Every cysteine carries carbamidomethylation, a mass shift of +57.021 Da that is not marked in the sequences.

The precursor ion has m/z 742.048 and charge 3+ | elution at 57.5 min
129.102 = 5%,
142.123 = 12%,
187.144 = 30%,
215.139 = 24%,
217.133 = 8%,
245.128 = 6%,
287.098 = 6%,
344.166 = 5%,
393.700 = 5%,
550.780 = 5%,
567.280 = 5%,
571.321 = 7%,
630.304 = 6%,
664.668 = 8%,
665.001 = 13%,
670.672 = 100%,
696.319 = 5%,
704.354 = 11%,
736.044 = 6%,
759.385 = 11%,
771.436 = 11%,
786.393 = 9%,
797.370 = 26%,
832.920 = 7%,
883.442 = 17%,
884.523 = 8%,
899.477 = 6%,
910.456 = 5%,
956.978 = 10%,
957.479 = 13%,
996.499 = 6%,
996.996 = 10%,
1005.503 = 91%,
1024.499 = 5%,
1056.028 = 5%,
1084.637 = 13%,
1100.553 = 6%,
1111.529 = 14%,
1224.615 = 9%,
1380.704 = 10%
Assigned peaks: 129.10 [y1-H2O] | 187.14 [a2] | 215.14 [b2] | 217.13 [int. PF-CO] | 245.13 [int. PF] | 567.28 [y4] | 630.30 [int. PFTFH] | 670.67 [y17+++] | 696.32 [y5] | 704.35 [y18+++] | 736.04 [parent-H2O+++] | 759.39 [y13++] | 797.37 [y6] | 832.92 [y14++] | 883.44 [y15++] | 910.46 [y7] | 956.98 [y16++] | 957.48 [y16++ isotope] | 996.50 [y17-H2O++] | 997.00 [y17-NH3++] | 1005.50 [y17++] | 1024.50 [y8] | 1056.03 [y18++] | 1111.53 [y9] | 1224.62 [y10] | 1380.70 [y12]
Proposed sequence: ITPFTFHGVISNITEM[Dioxidation]KEK (confidence 0.85)
Modified residues: dioxidation on M16 | Calculated monoisotopic mass: 2223.1246 Da | Matched intensity: 80% | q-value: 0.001 | Protein match: Zinc finger protein sdc-3 (sdc-3, P34706) | Location: 1910-1928 | Observed mass: 2223.122 Da

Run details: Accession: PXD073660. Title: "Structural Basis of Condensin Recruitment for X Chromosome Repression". Sample origin: Caenorhabditis elegans. Sample details: treatment: BS3 cross-linking; dose: 0.5 mM BS3; extract: in-gel trypsin digest of cross-linked bands. Proteolytic enzyme: trypsin. Data acquired on Orbitrap Ascend.